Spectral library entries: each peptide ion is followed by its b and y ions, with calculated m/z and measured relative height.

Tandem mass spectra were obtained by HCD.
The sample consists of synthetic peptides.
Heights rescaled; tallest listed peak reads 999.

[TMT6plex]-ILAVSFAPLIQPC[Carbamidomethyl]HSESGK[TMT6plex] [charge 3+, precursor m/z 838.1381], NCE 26
565.777 / 999 (y8(2+))
791.416 / 333 (y12(2+))
931.581 / 666 (b7)
1130.546 / 999 (y8)

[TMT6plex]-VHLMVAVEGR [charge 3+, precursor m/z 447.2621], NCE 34
175.119 / 50 (y1)
232.140 / 180 (y2)
233.652 / 210 (b2(2+))
290.194 / 470 (b3(2+))
329.239 / 170 (b1)
355.715 / 140 (b4(2+))
361.183 / 110 (y3)
405.249 / 60 (b5(2+))
440.767 / 20 (b6(2+))
460.251 / 180 (y4)
466.298 / 999 (b2)
531.289 / 519 (y5)
579.382 / 300 (b3)
630.357 / 430 (y6)
710.422 / 90 (b4)
761.397 / 220 (y7)
874.482 / 20 (y8)

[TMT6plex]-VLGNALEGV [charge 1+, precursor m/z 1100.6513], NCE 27
329.239 / 390 (b1)
417.234 / 10 (y4)
442.323 / 490 (b2)
499.344 / 160 (b3)
613.387 / 330 (b4)
659.336 / 10 (y7)
684.424 / 649 (b5)
772.420 / 160 (y8)
797.508 / 759 (b6)
926.551 / 999 (b7)
983.572 / 220 (b8)

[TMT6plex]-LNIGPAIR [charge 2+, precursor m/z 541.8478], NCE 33
175.119 / 999 (y1)
343.254 / 400 (b1)
457.297 / 400 (b2)
513.314 / 400 (y5)
570.381 / 200 (b3)
627.403 / 599 (b4)
740.441 / 400 (y7)
795.493 / 599 (b6)
908.577 / 400 (b7)

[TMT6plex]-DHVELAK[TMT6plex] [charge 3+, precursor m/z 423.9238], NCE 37
224.160 / 10 (y2(2+))
241.632 / 190 (b2(2+))
291.166 / 80 (b3(2+))
345.197 / 370 (b1)
355.687 / 100 (b4(2+))
376.276 / 310 (y1)
412.229 / 20 (b5(2+))
447.313 / 490 (y2)
482.256 / 999 (b2)
560.397 / 260 (y3)
581.324 / 80 (b3)
689.440 / 160 (y4)
710.367 / 90 (b4)

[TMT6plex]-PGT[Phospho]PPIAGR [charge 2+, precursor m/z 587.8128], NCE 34
175.119 / 70 (y1)
232.140 / 20 (y2)
303.178 / 20 (y3)
384.244 / 30 (b2)
513.314 / 20 (y5)
565.258 / 50 (b3)
610.367 / 999 (y6)

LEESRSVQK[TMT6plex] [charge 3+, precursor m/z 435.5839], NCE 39
243.134 / 90 (b2)
376.276 / 230 (y1)
467.288 / 519 (y6(2+))
504.334 / 210 (y2)
531.809 / 959 (y7(2+))
596.330 / 999 (y8(2+))
603.403 / 50 (y3)
690.435 / 140 (y4)

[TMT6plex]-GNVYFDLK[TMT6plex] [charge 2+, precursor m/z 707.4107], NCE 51
287.192 / 450 (b1)
376.276 / 200 (y1)
401.235 / 999 (b2)
489.360 / 170 (y2)
500.303 / 290 (b3)
604.387 / 30 (y3)
663.366 / 100 (b4)
751.455 / 10 (y4)
810.435 / 10 (b5)
925.462 / 40 (b6)

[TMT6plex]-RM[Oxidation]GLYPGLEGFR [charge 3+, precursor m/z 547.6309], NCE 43
175.119 / 749 (y1)
193.639 / 210 (b1(2+))
295.668 / 53 (b3(2+))
322.187 / 66 (y2)
352.210 / 39 (b4(2+))
379.209 / 841 (y3)
386.271 / 105 (b1)
388.208 / 223 (y7(2+))
433.741 / 53 (b5(2+))
482.268 / 26 (b6(2+))
508.251 / 342 (y4)
510.779 / 92 (b7(2+))
567.321 / 26 (b8(2+))
621.336 / 223 (y5)
660.353 / 39 (b10(2+))
678.357 / 868 (y6)
703.412 / 39 (b4)
775.410 / 999 (y7)
938.473 / 79 (y8)
1051.557 / 26 (y9)
1108.579 / 92 (y10)

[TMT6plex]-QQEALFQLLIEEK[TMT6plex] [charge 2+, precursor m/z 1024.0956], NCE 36
358.229 / 639 (b1)
376.276 / 699 (y1)
486.287 / 340 (b2)
487.310 / 50 (y6(2+))
505.318 / 619 (y2)
615.330 / 769 (b3)
634.361 / 659 (y3)
686.367 / 869 (b4)
747.445 / 509 (y4)
781.456 / 20 (y11(2+))
799.451 / 999 (b5)
860.529 / 490 (y5)
946.520 / 579 (b6)
973.613 / 360 (y6)
1074.578 / 759 (b7)
1101.672 / 300 (y7)
1187.662 / 569 (b8)
1248.740 / 430 (y8)
1300.746 / 430 (b9)
1361.824 / 170 (y9)
1413.830 / 200 (b10)
1432.861 / 210 (y10)
1542.873 / 100 (b11)
1561.904 / 120 (y11)
1671.916 / 70 (b12)
1689.962 / 150 (y12)

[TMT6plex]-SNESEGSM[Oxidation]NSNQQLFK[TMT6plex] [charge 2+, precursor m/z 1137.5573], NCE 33
317.202 / 200 (b1)
376.276 / 999 (y1)
431.245 / 180 (b2)
523.344 / 789 (y2)
560.288 / 500 (b3)
636.428 / 450 (y3)
647.320 / 260 (b4)
764.487 / 260 (y4)
776.362 / 539 (b5)
833.384 / 160 (b6)
892.545 / 120 (y5)
920.416 / 210 (b7)
1006.588 / 130 (y6)
1067.451 / 60 (b8)
1093.620 / 150 (y7)
1181.494 / 50 (b9)
1207.663 / 130 (y8)
1268.526 / 30 (b10)
1354.699 / 10 (y9)
1382.569 / 40 (b11)
1441.731 / 10 (y10)
1498.752 / 50 (y11)
1510.628 / 20 (b12)
1627.795 / 10 (y12)
1638.686 / 20 (b13)
1714.827 / 20 (y13)
1751.770 / 20 (b14)

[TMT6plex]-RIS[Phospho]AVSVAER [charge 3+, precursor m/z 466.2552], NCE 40
175.119 / 999 (y1)
193.639 / 569 (b1(2+))
250.181 / 70 (b2(2+))
304.162 / 60 (y2)
333.681 / 90 (b3(2+))
375.199 / 430 (y3)
386.271 / 120 (b1)
418.733 / 40 (b5(2+))
474.267 / 240 (y4)
561.299 / 889 (y5)
660.367 / 190 (y6)
731.405 / 150 (y7)